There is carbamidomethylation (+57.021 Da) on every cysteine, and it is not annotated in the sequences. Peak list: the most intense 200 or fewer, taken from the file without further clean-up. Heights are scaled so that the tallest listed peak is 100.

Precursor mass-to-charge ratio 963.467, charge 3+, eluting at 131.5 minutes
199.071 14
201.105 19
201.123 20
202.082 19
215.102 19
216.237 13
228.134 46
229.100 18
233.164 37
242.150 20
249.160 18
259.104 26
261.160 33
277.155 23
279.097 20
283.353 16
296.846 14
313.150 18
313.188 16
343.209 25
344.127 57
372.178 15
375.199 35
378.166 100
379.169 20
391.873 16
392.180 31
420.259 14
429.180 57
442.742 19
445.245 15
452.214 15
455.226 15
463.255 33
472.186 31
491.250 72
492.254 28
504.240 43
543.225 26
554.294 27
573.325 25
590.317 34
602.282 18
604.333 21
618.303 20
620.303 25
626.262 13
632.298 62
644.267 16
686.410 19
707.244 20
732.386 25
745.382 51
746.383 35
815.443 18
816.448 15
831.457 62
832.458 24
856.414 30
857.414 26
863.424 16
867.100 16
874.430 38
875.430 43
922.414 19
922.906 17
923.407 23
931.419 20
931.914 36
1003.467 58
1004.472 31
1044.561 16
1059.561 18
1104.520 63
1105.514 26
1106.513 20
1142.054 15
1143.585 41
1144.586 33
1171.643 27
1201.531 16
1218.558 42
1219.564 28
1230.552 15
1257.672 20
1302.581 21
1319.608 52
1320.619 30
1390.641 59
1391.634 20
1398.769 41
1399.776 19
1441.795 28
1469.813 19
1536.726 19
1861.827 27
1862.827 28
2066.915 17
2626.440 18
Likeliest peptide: VDYIVQLPVPMDQATNTEELQEAER
P(correct): 0.99
Modified residues: none
Molecular formula: C124H198N32O45S
Theoretical neutral mass: 2887.3910 Da
Explained intensity: 54%
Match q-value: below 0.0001
Neutral mass: 2887.379 Da
Residues whose order the peaks leave open: V1-D2, Q6-L7, P8-V9, P10-Q13, A23-R25
Ions assigned:
215.102  b2
344.127  internal PMD
372.178  internal EEL
375.199  y3
378.166  b3
379.169  b3 isotope
392.180  internal DYI
463.255  a4
472.186  internal PMDQ
491.250  b4
492.254  b4 isotope
504.240  y4
543.225  internal PMDQA
590.317  b5
632.298  y5
644.267  internal PMDQAT
745.382  y6
746.383  y6 isotope
831.457  b7
832.458  b7 isotope
856.414  y7-18
857.414  y7-18 isotope
874.430  y7
922.414  y16-18(2+)
931.419  y16(2+)
931.914  y16(2+) isotope
1003.467  y8
1004.472  y8 isotope
1104.520  y9
1105.514  y9 isotope
1106.513  y9 2nd isotope
1201.531  y10-17
1218.558  y10
1219.564  y10 isotope
1302.581  y11-17
1319.608  y11
1320.619  y11 isotope
1390.641  y12
1391.634  y12 isotope
1861.827  y16
1862.827  y16 isotope

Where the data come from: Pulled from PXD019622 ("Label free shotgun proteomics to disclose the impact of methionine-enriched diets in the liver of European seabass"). Origin (species): Dicentrarchus labrax. Experimental condition: material: liver; time: 85 days of feeding. Digest: trypsin. Instrument = Q Exactive.